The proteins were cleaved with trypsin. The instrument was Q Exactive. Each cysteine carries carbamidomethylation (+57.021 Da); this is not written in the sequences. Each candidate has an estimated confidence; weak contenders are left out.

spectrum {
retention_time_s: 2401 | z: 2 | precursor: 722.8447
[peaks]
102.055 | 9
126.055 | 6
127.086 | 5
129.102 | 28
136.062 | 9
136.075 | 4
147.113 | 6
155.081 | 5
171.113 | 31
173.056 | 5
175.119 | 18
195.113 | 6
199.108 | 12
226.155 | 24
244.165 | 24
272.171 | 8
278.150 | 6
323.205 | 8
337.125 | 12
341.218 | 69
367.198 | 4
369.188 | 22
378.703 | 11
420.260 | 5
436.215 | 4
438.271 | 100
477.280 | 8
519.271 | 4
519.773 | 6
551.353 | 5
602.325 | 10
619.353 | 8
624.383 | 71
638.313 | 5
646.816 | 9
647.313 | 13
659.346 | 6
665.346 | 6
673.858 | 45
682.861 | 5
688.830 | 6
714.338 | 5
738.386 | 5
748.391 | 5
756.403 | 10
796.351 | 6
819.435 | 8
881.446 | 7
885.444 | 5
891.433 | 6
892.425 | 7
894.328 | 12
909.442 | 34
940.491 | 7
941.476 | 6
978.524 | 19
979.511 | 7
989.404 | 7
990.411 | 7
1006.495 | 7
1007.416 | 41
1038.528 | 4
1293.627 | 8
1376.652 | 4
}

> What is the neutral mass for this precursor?
1443.675 Da, the result of (m/z minus 1.00728) times 2.

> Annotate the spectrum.
438.27 -> y4, 341.22 -> y3, 673.86 -> parent-98^2, 1007.42 -> b9, 909.44 -> b9-98, 129.10 -> y1-18, 244.17 -> y2, 226.16 -> y2-18, 369.19 -> b4-98, 978.52 -> y9, 894.33 -> b8, 102.06 -> imm(E), 272.17 -> a3, 323.21 -> y3-18, 990.41 -> b9-18 iso1, 1006.50 -> b10-98, 989.40 -> b9-18, 147.11 -> y1, 195.11 -> int PP, 796.35 -> b8-98, 551.35 -> y5, 420.26 -> y4-18, 638.31 -> int PNSELP

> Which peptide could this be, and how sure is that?
KGNS(ph)PNSELPPPK, high

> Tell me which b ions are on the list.
b8 and b9.

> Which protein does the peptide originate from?
Protein PRRC2A (PRRC2A, Q5TM26, Macaca mulatta), residues 377 to 389.

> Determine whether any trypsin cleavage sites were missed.
1 altogether: after K1.